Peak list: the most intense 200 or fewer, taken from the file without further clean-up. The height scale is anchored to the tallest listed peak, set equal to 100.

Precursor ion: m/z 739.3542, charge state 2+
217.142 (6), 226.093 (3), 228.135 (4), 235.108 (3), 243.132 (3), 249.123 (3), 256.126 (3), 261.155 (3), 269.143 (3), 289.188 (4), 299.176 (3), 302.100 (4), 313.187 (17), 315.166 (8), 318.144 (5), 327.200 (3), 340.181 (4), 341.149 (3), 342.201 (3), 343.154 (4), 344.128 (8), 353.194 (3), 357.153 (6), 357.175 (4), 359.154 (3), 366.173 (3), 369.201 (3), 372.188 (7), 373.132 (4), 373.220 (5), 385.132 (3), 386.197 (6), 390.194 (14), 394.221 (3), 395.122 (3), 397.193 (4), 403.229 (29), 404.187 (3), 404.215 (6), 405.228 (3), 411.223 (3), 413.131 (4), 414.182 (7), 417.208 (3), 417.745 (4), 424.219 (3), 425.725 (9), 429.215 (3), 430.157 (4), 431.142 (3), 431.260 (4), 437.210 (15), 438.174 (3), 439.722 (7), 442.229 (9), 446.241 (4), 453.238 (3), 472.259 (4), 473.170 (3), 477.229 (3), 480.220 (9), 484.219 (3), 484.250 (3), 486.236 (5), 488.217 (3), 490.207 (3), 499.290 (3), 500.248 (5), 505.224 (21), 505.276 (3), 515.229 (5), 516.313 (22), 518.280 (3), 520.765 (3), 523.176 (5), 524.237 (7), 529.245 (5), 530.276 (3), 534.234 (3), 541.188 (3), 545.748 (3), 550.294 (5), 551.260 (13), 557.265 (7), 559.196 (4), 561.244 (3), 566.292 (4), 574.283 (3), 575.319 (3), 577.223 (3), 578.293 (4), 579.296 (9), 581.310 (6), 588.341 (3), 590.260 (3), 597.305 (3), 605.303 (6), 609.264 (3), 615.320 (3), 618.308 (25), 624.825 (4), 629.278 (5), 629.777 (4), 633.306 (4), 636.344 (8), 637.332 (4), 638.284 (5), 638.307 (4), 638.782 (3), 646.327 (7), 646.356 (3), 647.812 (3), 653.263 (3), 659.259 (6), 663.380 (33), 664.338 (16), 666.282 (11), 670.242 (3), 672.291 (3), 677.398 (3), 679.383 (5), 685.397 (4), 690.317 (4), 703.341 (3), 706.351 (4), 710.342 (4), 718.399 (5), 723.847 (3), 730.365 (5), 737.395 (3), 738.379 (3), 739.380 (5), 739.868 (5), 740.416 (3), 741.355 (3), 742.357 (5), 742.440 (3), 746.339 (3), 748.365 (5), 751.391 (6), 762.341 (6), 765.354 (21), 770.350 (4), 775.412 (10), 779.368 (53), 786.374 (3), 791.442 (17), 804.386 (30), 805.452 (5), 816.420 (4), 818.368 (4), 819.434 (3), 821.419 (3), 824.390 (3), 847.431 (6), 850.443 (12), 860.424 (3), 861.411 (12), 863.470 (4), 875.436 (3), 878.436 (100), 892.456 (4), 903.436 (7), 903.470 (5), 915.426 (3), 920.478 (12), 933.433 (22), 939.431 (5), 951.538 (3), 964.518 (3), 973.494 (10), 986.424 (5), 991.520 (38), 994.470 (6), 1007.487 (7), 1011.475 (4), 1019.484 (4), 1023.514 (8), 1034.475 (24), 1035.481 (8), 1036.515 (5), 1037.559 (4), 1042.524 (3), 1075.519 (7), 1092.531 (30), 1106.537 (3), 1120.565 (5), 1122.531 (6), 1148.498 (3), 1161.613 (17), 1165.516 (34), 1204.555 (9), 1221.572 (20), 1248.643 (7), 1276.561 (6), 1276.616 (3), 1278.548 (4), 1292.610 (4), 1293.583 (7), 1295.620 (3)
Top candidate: ALQMTEWLDENK
Assignment confidence: 99%
PTMs: none
Elemental formula: C64H100N16O22S
Precursor mass error: +1.3 ppm
Intensity explained: 18%
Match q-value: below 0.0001
Observed mass: 1476.694 Da
Residues the ladder does not order: A1-L2, N11-K12
Ions assigned: 261.155 = y2; 313.187 = b3; 372.188 = y3-18; 390.194 = y3; 429.215 = int(EWL); 505.224 = y4; 618.308 = y5; 638.284 = y10-18(2+); 638.782 = y10-18(2+) iso1; 786.374 = y6-18; 804.386 = y6; 915.426 = y7-18; 933.433 = y7; 973.494 = b8; 1034.475 = y8; 1035.481 = y8 iso1; 1148.498 = y9-17; 1165.516 = y9; 1276.561 = y10-17; 1293.583 = y10

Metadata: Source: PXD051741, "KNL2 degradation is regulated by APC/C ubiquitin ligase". Organism(s): Arabidopsis thaliana. Sample conditions: extract: IgG bead affinity purification, in-gel tryptic digest. Peptides were generated by digestion with trypsin. Instrument of acquisition: maXis.